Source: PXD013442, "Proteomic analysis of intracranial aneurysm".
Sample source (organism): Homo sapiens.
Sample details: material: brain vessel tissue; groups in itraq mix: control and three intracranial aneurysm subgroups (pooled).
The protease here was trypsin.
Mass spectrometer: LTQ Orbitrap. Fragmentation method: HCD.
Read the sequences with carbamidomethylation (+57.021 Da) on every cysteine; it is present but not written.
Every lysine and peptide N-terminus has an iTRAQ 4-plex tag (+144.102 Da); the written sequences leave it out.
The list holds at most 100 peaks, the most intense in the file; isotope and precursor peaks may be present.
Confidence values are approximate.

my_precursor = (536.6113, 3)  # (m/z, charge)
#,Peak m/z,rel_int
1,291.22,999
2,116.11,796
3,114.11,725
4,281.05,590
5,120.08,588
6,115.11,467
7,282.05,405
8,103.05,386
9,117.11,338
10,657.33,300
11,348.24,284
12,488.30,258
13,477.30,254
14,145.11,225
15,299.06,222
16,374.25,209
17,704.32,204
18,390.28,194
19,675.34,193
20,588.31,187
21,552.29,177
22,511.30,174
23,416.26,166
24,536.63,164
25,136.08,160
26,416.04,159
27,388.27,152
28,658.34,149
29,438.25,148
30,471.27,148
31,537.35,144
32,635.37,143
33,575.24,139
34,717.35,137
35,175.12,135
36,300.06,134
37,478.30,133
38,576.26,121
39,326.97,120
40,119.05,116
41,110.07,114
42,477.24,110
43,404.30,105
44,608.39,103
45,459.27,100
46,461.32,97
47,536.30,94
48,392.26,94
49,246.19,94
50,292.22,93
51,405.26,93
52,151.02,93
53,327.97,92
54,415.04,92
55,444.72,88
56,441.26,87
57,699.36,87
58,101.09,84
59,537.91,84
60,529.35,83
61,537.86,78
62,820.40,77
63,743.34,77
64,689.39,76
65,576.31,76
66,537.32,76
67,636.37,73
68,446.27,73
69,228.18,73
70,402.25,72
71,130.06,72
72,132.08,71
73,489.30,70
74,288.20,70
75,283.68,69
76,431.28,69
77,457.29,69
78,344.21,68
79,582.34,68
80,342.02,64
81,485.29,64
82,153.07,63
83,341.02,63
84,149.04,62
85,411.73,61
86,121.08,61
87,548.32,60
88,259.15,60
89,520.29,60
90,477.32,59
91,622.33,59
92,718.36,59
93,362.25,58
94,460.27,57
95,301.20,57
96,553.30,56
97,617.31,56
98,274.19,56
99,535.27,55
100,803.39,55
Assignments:
291.22  y1 +K
438.25  y2 +M[Oxidation]
552.29  y3 +N
699.36  y4 +F
259.15  b1 +N
459.27  b3 +SL
588.31  b4 +E
675.34  b5 +S
274.19  y1-NH3
374.25  y2-CH4SO
488.30  y3-CH4SO
635.37  y4-CH4SO
441.26  b3-H2O
657.33  b5-H2O
820.40  b6-H2O
431.28  a3
120.08  immonium F
136.08  immonium Y
145.11  cleaved tag
114.11  reporter
115.11  reporter
116.11  reporter
117.11  reporter
121.08  immonium F M+1
292.22  y1 M+1
460.27  b3 M+1
489.30  y3-CH4SO M+1
553.30  y3 M+1
636.37  y4-CH4SO M+1
658.34  b5-H2O M+1
Leading candidate: NSLESYAFNM[Oxidation]K [probable, 90%]
Mass error: +13.4 ppm
Bond coverage: 8 of 10
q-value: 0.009
Measured neutral mass: 1606.812 Da
Order not shown by the fragments: S2-L3, Y6-A7